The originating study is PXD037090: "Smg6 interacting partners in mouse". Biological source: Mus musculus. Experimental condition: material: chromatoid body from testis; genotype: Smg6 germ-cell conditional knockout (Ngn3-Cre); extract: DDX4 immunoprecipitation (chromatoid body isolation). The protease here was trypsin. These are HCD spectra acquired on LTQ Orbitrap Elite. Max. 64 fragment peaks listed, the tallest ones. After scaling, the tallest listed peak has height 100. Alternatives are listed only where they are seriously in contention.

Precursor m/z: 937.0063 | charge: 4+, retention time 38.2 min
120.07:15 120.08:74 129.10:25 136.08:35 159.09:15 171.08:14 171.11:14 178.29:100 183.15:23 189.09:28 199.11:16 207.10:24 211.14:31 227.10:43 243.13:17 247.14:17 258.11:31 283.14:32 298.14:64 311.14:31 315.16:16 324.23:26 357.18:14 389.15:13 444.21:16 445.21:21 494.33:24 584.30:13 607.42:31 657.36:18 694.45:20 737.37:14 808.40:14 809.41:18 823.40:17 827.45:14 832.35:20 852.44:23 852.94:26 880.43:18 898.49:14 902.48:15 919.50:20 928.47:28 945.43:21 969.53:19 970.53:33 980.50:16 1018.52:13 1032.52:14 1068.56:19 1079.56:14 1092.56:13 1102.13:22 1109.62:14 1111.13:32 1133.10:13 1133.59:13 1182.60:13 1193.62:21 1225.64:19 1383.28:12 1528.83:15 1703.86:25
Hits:
- LGLPLLSPEFLLTGVLKQEATPEAFVLSNLEMSST | 60%
Interpreted peaks:
| m/z | ion |
|---|---|
| 120.08 | immonium F |
| 298.14 | internal PEA |
| 607.42 | b6 |
| 189.09 | y2-H2O |
| 324.23 | internal LPL |
| 494.33 | b5 |
| 207.10 | y2 |
| 1102.13 | b21-H2O 2+ |
| 445.21 | internal PEAF |
| 694.45 | b7 |
| 657.36 | internal PEAFVL |
| 444.21 | internal SNLE |
| 315.16 | internal LSN |
| 120.07 | y1 |
| 357.18 | internal NLE |
| 171.11 | b2 |